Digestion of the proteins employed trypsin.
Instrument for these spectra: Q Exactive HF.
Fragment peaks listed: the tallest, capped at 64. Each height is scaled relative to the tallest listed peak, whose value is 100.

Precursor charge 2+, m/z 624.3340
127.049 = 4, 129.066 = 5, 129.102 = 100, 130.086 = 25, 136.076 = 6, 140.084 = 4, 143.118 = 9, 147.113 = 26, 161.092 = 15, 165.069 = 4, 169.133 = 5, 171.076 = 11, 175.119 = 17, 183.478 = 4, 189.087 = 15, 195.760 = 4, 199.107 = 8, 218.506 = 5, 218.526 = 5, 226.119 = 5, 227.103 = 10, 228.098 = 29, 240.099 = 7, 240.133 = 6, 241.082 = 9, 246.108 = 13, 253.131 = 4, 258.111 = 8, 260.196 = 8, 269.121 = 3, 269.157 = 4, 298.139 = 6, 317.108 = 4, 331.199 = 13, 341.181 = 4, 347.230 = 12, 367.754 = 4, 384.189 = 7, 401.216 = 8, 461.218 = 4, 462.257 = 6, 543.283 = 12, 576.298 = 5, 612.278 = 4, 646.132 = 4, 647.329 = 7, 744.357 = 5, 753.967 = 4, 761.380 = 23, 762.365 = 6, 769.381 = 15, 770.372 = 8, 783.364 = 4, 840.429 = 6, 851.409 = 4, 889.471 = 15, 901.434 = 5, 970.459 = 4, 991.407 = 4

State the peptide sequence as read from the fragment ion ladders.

The precursor ion at m/z 624.3340 carries charge 2+, so its neutral mass is 1246.653 Da.

y ladder, read from the C-terminal end, beginning with water plus a proton (19.018):
y1 147.113: +128.095 = K
y2 260.196: +113.083 = L/I
y3 347.230: +87.034 = S
y4 462.257: +115.027 = D
y5 576.298: +114.041 = N
y6 647.329: +71.031 = A
y7 761.380: +114.051 = N
y8 889.471: +128.091 = K
Last y -> MH+ (whole peptide): 358.19 = a stretch of undetermined residues

b-ion ladder, read starting at the N-terminus, from a single proton (1.007):
b2 189.087: +188.080 = a gap (could be G + M, or S + T, in either order)
b3 246.108: +57.021 = G
b? 901.434: +655.326 = a stretch of undetermined residues
From the end of the b ladder to the whole peptide (MH+, less water): 328.22 = a stretch of undetermined residues

b 246.108 plus y 889.471 differs from the neutral mass plus two protons by 113.09 = L/I

That gives [188.080]GLKNANDSLK; these steps do not settle the rest. Read L as L or I.

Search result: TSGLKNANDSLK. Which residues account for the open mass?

TS accounts for the 188.080 gap (calc. 188.080).
The whole peptide comes to 1246.652 Da, against 1246.653 measured.

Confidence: high
Fragment matches:
147.113	y1 +K
260.196	y2 +L
347.230	y3 +S
462.257	y4 +D
576.298	y5 +N
647.329	y6 +A
761.380	y7 +N
889.471	y8 +K
189.087	b2 +TS
246.108	b3 +G
901.434	b9
129.102	y1-H2O
130.086	y1-NH3
744.357	y7-NH3
171.076	b2-H2O
228.098	b3-H2O
341.181	b4-H2O
769.381	b8-NH3
970.459	b10-H2O
161.092	a2
317.108	internal-NDS